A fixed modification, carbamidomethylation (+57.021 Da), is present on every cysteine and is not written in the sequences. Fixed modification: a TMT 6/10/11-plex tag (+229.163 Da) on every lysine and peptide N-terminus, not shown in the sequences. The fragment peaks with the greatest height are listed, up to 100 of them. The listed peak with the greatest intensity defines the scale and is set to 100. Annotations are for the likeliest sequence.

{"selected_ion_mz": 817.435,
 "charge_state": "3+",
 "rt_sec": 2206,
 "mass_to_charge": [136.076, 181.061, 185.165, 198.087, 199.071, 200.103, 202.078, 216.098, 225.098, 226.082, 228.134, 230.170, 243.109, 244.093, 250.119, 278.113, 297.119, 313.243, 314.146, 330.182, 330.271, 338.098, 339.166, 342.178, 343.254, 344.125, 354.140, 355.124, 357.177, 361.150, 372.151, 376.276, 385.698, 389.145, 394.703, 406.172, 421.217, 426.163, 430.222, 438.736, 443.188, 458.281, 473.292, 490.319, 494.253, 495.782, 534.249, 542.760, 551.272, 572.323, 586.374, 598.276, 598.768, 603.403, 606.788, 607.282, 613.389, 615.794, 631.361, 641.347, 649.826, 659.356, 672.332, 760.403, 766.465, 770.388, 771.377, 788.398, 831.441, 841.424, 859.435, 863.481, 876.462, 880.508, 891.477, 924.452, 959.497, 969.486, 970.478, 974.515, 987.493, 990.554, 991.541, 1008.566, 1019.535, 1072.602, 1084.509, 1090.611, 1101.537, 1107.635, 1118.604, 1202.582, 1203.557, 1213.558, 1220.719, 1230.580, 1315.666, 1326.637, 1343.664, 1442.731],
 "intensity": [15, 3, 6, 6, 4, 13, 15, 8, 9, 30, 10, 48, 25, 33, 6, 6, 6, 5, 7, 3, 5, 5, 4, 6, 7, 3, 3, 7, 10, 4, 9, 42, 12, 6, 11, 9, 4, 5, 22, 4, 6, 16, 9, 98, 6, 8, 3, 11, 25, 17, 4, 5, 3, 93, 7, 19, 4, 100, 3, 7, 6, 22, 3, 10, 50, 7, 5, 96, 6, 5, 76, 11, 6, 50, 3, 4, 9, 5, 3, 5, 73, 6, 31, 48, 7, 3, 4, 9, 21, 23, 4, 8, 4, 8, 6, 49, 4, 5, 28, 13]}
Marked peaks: 376.276 (y1) | 490.319 (y2) | 603.403 (y3) | 766.465 (y4) | 880.508 (y5) | 1008.566 (y6) | 1107.635 (y7) | 1220.719 (y8) | 343.254 (b1) | 458.281 (b2) | 572.323 (b3) | 659.356 (b4) | 788.398 (b5) | 859.435 (b6) | 987.493 (b7) | 1101.537 (b8) | 1230.580 (b9) | 1343.664 (b10) | 1442.731 (b11) | 473.292 (y2-NH3) | 586.374 (y3-NH3) | 863.481 (y5-NH3) | 991.541 (y6-NH3) | 1090.611 (y7-NH3) | 641.347 (b4-H2O) | 770.388 (b5-H2O) | 771.377 (b5-NH3) | 841.424 (b6-H2O) | 969.486 (b7-H2O) | 1084.509 (b8-NH3) | 1213.558 (b9-NH3) | 1326.637 (b10-NH3) | 631.361 (a4) | 760.403 (a5) | 831.441 (a6) | 959.497 (a7) | 1202.582 (a9) | 1315.666 (a10) | 200.103 (internal AQ) | 216.098 (internal NE-CO) | 226.082 (internal NE-H2O) | 228.134 (internal VQ) | 243.109 (internal QN) | 244.093 (internal NE) | 250.119 (internal NY-CO) | 278.113 (internal NY) | 314.146 (internal AQN) | 339.166 (internal NEL-H2O) | 342.178 (internal VQN) | 354.140 (internal QNE-H2O) | 357.177 (internal NEL) | 372.151 (internal QNE) | 406.172 (internal QNY) | 443.188 (internal EAQN) | 136.076 (imm(Y)) | 230.170 (intact tag)
Best hit: LDNSEAQNELVQNYLNK
Estimated probability: 99%
Modified residues: only the fixed ones
Calculated mass: 2449.2855 Da
Residues whose order the peaks leave open: none

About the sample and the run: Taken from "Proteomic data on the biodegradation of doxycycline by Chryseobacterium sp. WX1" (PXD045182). Sample organism: Chryseobacterium sp. P567. Sample conditions: strain: WX1; material: cells; time: 24 h; medium: doxycycline degradation medium. The proteins underwent trypsin digestion. Which instrument and fragmentation? Orbitrap Exploris 480 and HCD.